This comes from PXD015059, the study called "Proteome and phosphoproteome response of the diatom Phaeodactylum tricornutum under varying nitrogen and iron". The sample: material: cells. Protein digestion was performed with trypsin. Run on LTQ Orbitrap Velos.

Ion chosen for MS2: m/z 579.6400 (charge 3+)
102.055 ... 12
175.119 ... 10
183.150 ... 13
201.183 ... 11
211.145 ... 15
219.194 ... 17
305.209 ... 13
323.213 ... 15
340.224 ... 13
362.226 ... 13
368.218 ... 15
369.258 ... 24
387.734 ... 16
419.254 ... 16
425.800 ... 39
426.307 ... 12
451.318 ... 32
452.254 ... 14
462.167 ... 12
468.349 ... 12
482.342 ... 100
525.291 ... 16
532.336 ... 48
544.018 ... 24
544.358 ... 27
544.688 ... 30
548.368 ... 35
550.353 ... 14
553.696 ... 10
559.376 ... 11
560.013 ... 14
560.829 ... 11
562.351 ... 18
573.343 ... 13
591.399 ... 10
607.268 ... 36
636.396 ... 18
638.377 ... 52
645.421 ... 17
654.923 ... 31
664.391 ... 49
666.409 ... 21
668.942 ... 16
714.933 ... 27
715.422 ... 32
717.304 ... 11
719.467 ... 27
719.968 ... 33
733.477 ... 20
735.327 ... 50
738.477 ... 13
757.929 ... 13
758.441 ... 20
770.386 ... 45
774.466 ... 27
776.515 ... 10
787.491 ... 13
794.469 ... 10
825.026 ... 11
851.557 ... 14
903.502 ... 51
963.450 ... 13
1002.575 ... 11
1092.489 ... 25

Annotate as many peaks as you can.
102.055: imm. E
175.119: y1
419.254: b1
532.336: b2
607.268: y5
645.421: b3
717.304: y6-H2O
735.327: y6
774.466: b4
903.502: b5
963.450: y8
1002.575: b6
1092.489: y9

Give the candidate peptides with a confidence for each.
1. [+304.2054]-NLLEEVQSESER, probability 99%

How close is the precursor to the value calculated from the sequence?
Error in ppm: +5.0 (calculated m/z 579.6371).